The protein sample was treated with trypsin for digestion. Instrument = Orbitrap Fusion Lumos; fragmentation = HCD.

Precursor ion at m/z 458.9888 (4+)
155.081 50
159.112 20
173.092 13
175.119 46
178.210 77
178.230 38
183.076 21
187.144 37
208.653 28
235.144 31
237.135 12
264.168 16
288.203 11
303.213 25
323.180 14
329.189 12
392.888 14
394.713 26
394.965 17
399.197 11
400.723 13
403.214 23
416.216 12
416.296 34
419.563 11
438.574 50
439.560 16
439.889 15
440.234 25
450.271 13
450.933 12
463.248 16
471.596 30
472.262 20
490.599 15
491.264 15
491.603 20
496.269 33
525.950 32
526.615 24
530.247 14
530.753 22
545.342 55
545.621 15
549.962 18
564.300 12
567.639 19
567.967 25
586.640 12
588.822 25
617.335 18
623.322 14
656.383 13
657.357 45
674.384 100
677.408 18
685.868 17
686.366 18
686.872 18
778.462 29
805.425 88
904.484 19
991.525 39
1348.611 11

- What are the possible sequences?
    EAYVHK(gg)SVMEELKR - high, 99%

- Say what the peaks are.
  a2 173.092; y1 175.119; b2-H2O 183.076; y3 2+ 208.653; VH internal 237.135; y4-H2O 2+ 264.168; y2 303.213; y6 2+ 403.214; y3 416.296; y11 3+ 490.599; y8 2+ 496.269; y4 545.342; y9 2+ 617.335; y5-NH3 657.357; y5 674.384; y10 2+ 685.868; y10 2+ iso1 686.366; y10 2+ iso2 686.872; y6 805.425; y7 904.484; y8 991.525

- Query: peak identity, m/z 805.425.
  m/z 805.425 = y6; the last 6 residues (MEELKR), charge 1+.

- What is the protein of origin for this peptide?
  Protein mago nashi homolog 2 (MAGOHB, Q96A72), residues 51 to 64 (not unique: other genes encoding it, 1).